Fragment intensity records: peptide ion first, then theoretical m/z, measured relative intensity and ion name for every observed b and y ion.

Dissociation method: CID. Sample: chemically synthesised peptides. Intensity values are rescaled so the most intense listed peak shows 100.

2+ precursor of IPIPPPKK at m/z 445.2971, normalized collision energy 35
BEGIN PEAKS
147.113/3% "y1"
211.144/33% "b2"
235.160/1% "y4^2"
275.208/3% "y2"
283.687/10% "y5^2"
324.228/26% "b3"
340.229/8% "y6^2"
372.244/3% "b7^2"
372.261/3% "y3"
388.755/54% "y7^2"
421.281/2% "b4"
469.313/7% "y4"
518.334/1% "b5"
566.366/100% "y5"
615.386/1% "b6"
679.450/20% "y6"
743.481/10% "b7"
776.503/6% "y7"
END PEAKS

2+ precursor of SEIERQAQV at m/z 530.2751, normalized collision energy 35
BEGIN PEAKS
217.082/7% "b2"
246.145/6% "y2"
308.158/1% "b5^2"
317.182/2% "y3"
330.166/4% "b3"
372.188/1% "b6^2"
407.706/4% "b7^2"
422.238/10% "y7^2"
445.241/3% "y4"
459.209/4% "b4"
471.736/100% "b8^2"
486.759/1% "y8^2"
601.342/5% "y5"
615.310/4% "b5"
730.384/7% "y6"
743.368/7% "b6"
814.405/18% "b7"
843.468/9% "y7"
942.464/3% "b8"
END PEAKS

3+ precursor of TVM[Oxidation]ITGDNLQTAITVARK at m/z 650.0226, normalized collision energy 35
BEGIN PEAKS
201.123/4% "b2"
237.163/1% "y4^2"
303.214/1% "y2"
344.229/2% "y6^2"
348.159/11% "b3"
374.251/1% "y3"
430.272/2% "y8^2"
461.243/5% "b4"
473.319/1% "y4"
494.301/2% "y9^2"
550.843/2% "y10^2"
562.291/20% "b5"
574.367/3% "y5"
607.864/6% "y11^2"
619.312/6% "b6"
665.378/9% "y12^2"
687.451/1% "y6"
693.889/52% "y13^2"
734.339/1% "b7"
744.412/100% "y14^2"
758.488/2% "y7"
800.954/79% "y15^2"
848.382/2% "b8"
859.536/4% "y8"
901.477/3% "b17^2"
924.006/1% "y17^2"
961.466/1% "b9"
987.595/1% "y9"
1089.525/1% "b10"
1100.679/1% "y10"
1214.722/1% "y11"
1261.609/1% "b12"
1374.693/1% "b13"
1386.770/1% "y13"
END PEAKS